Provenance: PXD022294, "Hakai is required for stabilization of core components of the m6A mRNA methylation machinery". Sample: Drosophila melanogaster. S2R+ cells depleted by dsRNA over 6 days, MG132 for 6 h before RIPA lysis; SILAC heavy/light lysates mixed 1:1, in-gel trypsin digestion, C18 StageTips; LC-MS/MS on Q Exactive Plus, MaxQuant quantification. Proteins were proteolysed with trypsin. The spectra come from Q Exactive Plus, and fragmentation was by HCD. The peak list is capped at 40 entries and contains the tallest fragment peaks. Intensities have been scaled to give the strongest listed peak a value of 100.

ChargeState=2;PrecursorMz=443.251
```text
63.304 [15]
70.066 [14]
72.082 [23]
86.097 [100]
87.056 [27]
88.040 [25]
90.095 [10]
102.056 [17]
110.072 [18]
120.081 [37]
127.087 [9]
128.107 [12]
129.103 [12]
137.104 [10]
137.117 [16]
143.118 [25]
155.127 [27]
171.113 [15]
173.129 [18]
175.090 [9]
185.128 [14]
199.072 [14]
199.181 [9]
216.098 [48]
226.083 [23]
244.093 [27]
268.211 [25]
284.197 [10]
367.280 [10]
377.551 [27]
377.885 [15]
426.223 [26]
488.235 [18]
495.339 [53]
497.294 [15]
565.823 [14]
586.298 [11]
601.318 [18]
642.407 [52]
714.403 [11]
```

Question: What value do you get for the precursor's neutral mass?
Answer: 884.487 Da, obtained as 2 × (m/z − 1.00728).

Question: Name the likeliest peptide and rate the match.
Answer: NEFGAVLK[Label:13C(6)15N(2)]
Probability correct: 99%
Competing matches: none

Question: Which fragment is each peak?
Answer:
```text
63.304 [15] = ?
70.066 [14] = ?
72.082 [23] = immonium V
86.097 [100] = immonium L/I
87.056 [27] = a_1
88.040 [25] = ?
90.095 [10] = ?
102.056 [17] = immonium E
110.072 [18] = ?
120.081 [37] = immonium F
127.087 [9] = ?
128.107 [12] = ?
129.103 [12] = ?
137.104 [10] = ?
137.117 [16] = y_1-H2O
143.118 [25] = AV-CO internal
155.127 [27] = y_1
171.113 [15] = AV internal
173.129 [18] = ?
175.090 [9] = ?
185.128 [14] = ?
199.072 [14] = ?
199.181 [9] = ?
216.098 [48] = a_2
226.083 [23] = b_2-H2O
244.093 [27] = b_2
268.211 [25] = y_2
284.197 [10] = AVL internal
367.280 [10] = y_3
377.551 [27] = ?
377.885 [15] = ?
426.223 [26] = ?
488.235 [18] = ?
495.339 [53] = y_5
497.294 [15] = ?
565.823 [14] = ?
586.298 [11] = ?
601.318 [18] = ?
642.407 [52] = y_6
714.403 [11] = ?
```

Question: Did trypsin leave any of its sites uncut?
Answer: Zero missed sites.

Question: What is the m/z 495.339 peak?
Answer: m/z: 495.339 | Ion: y_5 | Description: the last 5 residues (GAVLK), charge 1+

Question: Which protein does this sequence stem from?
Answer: alpha-glucosidase (CD98hc, A0A0B4KGE4), residues 327 to 334.